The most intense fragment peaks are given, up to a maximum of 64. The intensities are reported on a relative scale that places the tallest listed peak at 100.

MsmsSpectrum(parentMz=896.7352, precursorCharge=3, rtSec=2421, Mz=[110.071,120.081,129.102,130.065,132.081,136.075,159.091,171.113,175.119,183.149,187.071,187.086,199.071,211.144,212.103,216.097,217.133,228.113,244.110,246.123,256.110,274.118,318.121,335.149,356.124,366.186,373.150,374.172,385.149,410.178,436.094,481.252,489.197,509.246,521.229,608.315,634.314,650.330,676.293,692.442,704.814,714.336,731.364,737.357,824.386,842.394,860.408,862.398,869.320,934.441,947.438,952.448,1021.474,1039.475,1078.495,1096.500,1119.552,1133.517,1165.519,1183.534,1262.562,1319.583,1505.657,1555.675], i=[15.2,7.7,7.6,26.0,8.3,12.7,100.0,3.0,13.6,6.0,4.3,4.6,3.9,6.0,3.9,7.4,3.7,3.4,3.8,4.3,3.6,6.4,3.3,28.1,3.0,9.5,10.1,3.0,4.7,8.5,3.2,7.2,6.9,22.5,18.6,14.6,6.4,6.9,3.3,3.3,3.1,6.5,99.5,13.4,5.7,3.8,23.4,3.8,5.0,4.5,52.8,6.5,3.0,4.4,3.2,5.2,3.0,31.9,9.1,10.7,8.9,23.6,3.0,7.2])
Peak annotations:
175.119 → y1+ +R
335.149 → y2+ +C[Carbamidomethyl]
521.229 → y3+ +W
634.314 → y4+ +L
731.364 → y5+ +P
366.186 → y5++
860.408 → y6+ +E
947.438 → y7+ +S
1133.517 → y8+ +W
1262.562 → y9+ +E
1319.583 → y10+ +G
1505.657 → y11+ +W
410.178 → b4+
509.246 → b5+ +V
608.315 → b6+ +V
737.357 → b7+ +E
824.386 → b8+ +S
952.448 → b9+ +Q
1039.475 → b10+ +S
1096.500 → b11+ +G
1183.534 → b12+ +S
1555.675 → b15+ +WGE
318.121 → y2-NH3+
714.336 → y5-NH3+
842.394 → y6-H2O+
246.123 → b5-H2O++
934.441 → b9-H2O+
1021.474 → b10-H2O+
1078.495 → b11-H2O+
1165.519 → b12-H2O+
704.814 → b14-H2O++
481.252 → a5+
183.149 → internal-PL-CO
187.071 → internal-GE
211.144 → internal-PL
216.097 → internal-NT
244.110 → internal-WG
274.118 → internal-SW
373.150 → internal-WGE
110.071 → imm(H)
159.091 → imm(W)
Proposed peptide: GNTHVVESQSGSWGEWSEPLWC[Carbamidomethyl]R
Probability correct: 99%
Chemical formula: C117H166N34O38S
Calculated monoisotopic mass: 2687.1823 Da
Backbone bonds with an ion: 19 of 22
Protein: Vitelline membrane outer layer protein 1 homolog (VMO1, Q7Z5L0)
Residues: 93-115
Observed mass: 2687.184 Da

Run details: The sample is from Homo sapiens. Sample details: material: urine; clinical group: healthy; extract: protein fraction (ultrafiltration retentate, digested); fraction: fraction 7-9; method: LC-MS/MS, Q Exactive. Fragment ions were generated by HCD.